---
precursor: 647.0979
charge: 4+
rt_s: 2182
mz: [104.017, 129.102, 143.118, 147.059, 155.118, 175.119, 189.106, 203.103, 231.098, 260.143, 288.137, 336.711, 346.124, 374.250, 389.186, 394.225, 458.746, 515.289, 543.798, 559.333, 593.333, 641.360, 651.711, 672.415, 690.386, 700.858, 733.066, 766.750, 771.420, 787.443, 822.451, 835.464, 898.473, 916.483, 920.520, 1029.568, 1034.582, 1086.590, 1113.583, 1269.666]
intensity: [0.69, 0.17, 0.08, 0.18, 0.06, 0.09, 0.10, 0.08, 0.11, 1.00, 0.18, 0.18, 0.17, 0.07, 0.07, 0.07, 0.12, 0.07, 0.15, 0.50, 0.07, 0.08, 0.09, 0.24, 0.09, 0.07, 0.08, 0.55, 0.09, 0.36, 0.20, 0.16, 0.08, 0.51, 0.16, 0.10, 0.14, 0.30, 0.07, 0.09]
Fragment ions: a2 (260.143); y21^3 (766.750); y8 (916.483); y5 (559.333); y7 (787.443); y10 (1086.590); y6 (672.415); y6^2 (336.711); b2 (288.137); a1 (147.059); internal-TED (346.124); y17^2 (920.520); y15^2 (835.464); y10^2 (543.798); y19^2 (1034.582); y8^2 (458.746); internal-TE (231.098); y9 (1029.568); y1 (175.119); y14^2 (771.420); y18^3 (651.711); y20^3 (733.066); internal-TE-28 (203.103); y8-18 (898.473); y3 (374.250); b12^2 (700.858); y7^2 (394.225); b3 (389.186); y9^2 (515.289); y11^2 (593.333)
Possible sequences:
- C(pam)ITEDLGIKLENVGIEDLGQAKR	75%
- something else	25%
Measured neutral mass: 2584.362 Da

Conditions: organism=Akkermansia muciniphila ATCC BAA-835. Recorded for this sample: strain: MucT (ATCC BAA-835); material: cells; medium: basal medium; treatment: vehicle control; time: 21 h. The enzyme used for digestion was trypsin. Instrument: Orbitrap Exploris 480, HCD.